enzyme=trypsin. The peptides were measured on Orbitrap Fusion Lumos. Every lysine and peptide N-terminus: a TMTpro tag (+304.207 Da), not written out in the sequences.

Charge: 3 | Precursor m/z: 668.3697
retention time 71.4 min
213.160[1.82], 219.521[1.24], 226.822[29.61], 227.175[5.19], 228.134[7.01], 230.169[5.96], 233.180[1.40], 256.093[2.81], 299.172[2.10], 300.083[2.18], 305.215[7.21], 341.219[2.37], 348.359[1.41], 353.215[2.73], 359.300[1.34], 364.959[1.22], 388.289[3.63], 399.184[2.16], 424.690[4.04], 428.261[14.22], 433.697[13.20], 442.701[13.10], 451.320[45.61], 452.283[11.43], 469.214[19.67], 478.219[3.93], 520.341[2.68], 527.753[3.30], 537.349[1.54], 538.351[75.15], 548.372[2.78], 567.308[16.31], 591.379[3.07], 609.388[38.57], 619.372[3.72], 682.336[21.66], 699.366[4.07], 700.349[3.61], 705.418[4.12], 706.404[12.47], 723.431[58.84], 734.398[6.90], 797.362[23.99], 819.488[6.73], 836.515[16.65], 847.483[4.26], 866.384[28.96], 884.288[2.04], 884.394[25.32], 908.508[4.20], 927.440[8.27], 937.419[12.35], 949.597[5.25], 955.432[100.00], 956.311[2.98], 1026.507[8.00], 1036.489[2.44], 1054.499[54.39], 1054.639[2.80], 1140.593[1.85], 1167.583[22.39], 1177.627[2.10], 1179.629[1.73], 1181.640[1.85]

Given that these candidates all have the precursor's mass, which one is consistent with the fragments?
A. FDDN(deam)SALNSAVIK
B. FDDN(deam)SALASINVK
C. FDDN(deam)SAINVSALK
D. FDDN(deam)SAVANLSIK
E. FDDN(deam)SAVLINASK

Option E.

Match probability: 0.99
Peak identities: b6 955.432, y2 538.351, y4 723.431, b7 1054.499, y1 451.320, y3 609.388, b5-H2O 866.384, b5 884.394, b4 797.362, b8 1167.583, b3 682.336, y5 836.515, b2 567.308, y4-NH3 706.404, b6-H2O 937.419, b1 452.283, a6 927.440, a7 1026.507, cleaved tag 305.215, internal IN 228.134, y5-NH3 819.488, y6 949.597, internal LI 227.175, y4-H2O 705.418, y3-H2O 591.379, y4-H2O++ 353.215, y2-H2O 520.341, b7-H2O 1036.489, internal LIN 341.219, internal INA 299.172, internal VL 213.160